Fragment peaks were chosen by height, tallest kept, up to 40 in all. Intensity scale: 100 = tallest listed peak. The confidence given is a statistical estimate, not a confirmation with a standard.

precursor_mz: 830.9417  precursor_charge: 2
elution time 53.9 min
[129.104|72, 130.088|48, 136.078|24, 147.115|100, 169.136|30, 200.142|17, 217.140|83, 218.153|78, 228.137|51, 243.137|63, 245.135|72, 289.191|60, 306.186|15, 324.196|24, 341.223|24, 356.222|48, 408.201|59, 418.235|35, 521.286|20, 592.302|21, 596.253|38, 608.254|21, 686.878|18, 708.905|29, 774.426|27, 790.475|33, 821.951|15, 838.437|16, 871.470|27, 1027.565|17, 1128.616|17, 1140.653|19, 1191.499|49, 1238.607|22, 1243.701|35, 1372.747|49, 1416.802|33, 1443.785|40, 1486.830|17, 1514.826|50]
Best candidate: unidentified
Observed mass: 1659.869 Da

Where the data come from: Sample conditions: material: bacterial cells; medium: meat simulation medium; time: exponential growth phase. Cleaved with trypsin. The fragmentation method was HCD, and the measurements were made on Q Exactive HF-X.